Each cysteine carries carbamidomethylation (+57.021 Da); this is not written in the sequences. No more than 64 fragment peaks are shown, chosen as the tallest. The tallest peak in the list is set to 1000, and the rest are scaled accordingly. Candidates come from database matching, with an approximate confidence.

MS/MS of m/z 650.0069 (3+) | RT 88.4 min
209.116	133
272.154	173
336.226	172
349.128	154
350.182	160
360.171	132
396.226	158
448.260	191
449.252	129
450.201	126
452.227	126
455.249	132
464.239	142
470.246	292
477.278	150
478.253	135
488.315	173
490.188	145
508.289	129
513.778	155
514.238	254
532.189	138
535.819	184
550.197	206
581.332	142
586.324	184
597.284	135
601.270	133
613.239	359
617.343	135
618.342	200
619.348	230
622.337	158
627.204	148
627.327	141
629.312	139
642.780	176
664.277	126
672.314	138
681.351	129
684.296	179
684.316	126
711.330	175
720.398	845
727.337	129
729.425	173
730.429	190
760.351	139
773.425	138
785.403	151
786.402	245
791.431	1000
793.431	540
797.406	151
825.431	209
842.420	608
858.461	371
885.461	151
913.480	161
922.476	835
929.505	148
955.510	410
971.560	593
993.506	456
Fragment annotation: 488.315 -> y4+; 619.348 -> y5+; 720.398 -> y6+; 791.431 -> y7+; 396.226 -> y7++; 922.476 -> y8+; 993.506 -> y9+; 785.403 -> b8+; 842.420 -> b9+; 955.510 -> b10+; 773.425 -> y7-H2O+
Call: IGCLVNGAGLAMATMDIIK (90%)
Mods: only the fixed ones; Chemical formula: C83H146N22O25S3; Monoisotopic mass: 1946.9992 Da; Matched intensity: 34%; Cleavages seen: 8 of 18; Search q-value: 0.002; Observed mass: 1946.999 Da; Termini: one end was not made by the enzyme; Order not shown by the fragments: I1-A8, D16-K19

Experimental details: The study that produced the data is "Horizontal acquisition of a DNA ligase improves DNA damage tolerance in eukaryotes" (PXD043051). The sample was taken from Adineta vaga. Protease for the digest: trypsin. MS/MS acquired on timsTOF Pro.